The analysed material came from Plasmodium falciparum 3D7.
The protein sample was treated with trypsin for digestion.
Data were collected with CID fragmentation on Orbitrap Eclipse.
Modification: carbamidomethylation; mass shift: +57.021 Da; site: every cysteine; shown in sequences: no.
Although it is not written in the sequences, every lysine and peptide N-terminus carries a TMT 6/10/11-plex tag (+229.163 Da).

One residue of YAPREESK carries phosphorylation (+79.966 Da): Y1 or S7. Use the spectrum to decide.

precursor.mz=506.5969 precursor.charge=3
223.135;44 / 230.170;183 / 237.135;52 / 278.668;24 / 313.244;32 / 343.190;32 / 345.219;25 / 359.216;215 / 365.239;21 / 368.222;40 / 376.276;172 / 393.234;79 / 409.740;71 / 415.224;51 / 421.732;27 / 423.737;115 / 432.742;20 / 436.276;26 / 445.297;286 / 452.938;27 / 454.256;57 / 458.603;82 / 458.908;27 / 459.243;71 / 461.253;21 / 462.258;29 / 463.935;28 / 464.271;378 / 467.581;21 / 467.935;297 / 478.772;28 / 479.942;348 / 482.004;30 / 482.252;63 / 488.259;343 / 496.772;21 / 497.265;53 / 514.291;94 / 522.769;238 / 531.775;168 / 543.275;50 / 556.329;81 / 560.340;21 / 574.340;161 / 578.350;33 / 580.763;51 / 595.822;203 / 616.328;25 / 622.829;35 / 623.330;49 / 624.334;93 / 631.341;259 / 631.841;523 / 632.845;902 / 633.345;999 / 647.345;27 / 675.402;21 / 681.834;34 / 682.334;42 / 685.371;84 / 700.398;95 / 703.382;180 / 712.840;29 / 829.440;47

Result: site S7, YAPREES[Phospho]K. The assignment to S7 agrees with b4++ at 359.216, b2 at 464.271 and b6++ at 488.259, while the assignment to Y1 does not.

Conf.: 0.99
Explained peaks: 230.17 tag ion; 359.22 b4++; 365.24 a1; 376.28 y1; 393.23 b1; 415.22 b5-NH3++; 423.74 b5++; 436.28 a2; 445.30 y2-H3PO4; 464.27 b2; 478.77 y6-H3PO4++; 488.26 b6++; 514.29 y7-H3PO4++; 522.77 b7-H3PO4++; 543.28 y2; 574.34 y3-H3PO4; 700.40 b4-NH3; 703.38 y4-H3PO4; 829.44 b5-NH3